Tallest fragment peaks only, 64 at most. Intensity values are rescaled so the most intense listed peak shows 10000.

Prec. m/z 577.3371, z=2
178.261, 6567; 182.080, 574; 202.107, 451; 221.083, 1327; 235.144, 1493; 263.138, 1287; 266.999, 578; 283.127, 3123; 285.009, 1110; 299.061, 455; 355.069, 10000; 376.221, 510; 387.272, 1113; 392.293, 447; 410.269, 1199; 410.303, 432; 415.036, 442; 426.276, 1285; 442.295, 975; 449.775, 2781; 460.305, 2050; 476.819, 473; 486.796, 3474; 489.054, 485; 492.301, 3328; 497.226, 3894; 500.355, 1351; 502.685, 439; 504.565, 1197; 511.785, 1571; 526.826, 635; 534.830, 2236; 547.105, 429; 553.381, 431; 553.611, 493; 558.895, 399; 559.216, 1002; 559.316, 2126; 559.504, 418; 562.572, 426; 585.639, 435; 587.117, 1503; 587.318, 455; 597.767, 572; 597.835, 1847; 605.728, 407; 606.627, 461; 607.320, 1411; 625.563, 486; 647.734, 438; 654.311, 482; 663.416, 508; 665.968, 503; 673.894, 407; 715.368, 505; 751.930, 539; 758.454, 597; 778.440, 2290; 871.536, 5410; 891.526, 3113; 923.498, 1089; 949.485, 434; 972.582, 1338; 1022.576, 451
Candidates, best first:
- VYLDYIRVI	0.99
Elemental formula: C56H88N12O14
Theoretical neutral mass: 1152.6543 Da
Error: +4.6 ppm
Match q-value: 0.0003
From protein: Nuclear pore complex protein Nup98-Nup96 (NUP98, P52948)
Taxon: Homo sapiens
Neutral mass: 1152.660 Da
Ions assigned:
m/z 387.27: y3
m/z 500.36: y4
m/z 663.42: y5
m/z 778.44: y6
m/z 891.53: y7
m/z 263.14: b2
m/z 376.22: b3
m/z 654.31: b5
m/z 923.50: b7
m/z 1022.58: b8
m/z 511.79: b8²⁺
m/z 235.14: a2

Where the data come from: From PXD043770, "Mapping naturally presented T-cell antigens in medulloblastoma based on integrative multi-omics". The origin of the sample is Homo sapiens. Sample conditions: material: brain tumor tissue; clinical group: medulloblastoma; extract: HLA class I immunoprecipitation (W6/32). The peptides went into the measurement without being digested by a protease. How were the spectra acquired? On Orbitrap Fusion Lumos, using CID.